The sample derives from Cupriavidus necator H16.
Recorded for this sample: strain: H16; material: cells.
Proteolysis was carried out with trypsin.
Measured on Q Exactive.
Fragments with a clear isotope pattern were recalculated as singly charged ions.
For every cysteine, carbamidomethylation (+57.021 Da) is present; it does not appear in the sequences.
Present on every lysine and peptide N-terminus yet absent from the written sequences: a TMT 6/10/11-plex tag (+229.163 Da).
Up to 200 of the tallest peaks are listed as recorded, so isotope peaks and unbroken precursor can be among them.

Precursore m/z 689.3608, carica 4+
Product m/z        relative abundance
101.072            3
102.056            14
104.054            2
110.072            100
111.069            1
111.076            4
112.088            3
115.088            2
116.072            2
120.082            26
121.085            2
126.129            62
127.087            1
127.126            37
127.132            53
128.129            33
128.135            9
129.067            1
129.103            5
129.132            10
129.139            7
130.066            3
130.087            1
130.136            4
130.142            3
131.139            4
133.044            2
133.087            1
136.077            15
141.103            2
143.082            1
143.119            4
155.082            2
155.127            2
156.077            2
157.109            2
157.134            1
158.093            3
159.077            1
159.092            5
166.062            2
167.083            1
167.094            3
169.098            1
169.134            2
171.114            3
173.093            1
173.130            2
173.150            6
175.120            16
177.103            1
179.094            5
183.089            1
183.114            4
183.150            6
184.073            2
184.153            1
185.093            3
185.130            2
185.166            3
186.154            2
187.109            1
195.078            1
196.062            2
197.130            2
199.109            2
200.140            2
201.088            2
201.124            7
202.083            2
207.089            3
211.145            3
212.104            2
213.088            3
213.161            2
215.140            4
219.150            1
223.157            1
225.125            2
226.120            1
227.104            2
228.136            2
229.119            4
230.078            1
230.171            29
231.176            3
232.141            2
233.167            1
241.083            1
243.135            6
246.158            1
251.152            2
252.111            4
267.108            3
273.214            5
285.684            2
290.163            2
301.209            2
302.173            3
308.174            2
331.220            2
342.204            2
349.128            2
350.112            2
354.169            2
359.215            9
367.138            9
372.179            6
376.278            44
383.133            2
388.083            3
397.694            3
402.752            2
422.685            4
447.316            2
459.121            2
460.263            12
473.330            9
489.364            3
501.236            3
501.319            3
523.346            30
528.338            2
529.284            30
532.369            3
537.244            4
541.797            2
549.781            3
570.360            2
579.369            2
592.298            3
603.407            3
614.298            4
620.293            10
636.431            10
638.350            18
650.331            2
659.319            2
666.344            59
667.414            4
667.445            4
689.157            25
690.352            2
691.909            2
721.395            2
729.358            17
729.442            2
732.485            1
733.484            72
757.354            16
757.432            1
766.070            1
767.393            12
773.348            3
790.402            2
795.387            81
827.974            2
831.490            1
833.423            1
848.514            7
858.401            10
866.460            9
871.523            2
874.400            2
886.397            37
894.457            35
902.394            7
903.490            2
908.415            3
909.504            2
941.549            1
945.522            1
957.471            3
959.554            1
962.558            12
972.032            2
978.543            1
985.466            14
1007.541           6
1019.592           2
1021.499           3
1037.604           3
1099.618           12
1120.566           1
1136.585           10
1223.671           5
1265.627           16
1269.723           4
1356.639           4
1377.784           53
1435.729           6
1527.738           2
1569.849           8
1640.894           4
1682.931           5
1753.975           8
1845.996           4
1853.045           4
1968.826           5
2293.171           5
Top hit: none found
Precursor neutral mass: 2753.414 Da